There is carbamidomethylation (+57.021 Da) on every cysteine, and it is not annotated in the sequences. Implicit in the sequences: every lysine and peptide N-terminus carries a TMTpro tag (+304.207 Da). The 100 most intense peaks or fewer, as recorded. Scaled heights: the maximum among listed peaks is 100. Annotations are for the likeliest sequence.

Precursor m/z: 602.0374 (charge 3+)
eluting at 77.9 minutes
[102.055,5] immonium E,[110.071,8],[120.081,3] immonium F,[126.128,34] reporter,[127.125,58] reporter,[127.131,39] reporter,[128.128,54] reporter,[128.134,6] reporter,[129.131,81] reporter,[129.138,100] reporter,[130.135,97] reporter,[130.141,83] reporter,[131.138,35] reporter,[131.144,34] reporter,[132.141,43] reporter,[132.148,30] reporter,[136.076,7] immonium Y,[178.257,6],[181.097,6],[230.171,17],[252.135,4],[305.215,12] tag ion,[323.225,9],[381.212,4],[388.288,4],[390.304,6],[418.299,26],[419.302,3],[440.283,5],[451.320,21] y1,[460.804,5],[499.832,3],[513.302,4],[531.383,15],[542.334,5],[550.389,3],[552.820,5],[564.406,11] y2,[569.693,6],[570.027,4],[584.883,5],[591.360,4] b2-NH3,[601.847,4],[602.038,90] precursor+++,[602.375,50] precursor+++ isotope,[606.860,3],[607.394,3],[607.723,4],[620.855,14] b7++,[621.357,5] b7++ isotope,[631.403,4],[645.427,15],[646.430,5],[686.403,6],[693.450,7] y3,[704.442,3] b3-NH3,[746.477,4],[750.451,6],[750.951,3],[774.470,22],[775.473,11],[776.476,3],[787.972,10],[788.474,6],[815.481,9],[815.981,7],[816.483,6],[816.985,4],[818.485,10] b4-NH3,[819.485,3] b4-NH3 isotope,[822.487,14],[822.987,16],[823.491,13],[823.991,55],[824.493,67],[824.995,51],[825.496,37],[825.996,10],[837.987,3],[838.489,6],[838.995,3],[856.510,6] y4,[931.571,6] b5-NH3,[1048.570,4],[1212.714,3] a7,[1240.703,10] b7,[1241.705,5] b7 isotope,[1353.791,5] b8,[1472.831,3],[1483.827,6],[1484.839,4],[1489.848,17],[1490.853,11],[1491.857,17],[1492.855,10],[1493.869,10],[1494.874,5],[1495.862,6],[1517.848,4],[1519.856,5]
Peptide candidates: {"FRLNLYELK": "95%"}
Molecular formula: C73[13C]14H140N16[15N]4O20; Bond coverage: 4 of 8; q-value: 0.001; Protein's organism: Mus musculus

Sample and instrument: Sample species: Mus musculus. Experimental condition: material: heart. Digest: trypsin. Fragment spectra were generated by HCD and measured on Orbitrap Fusion Lumos.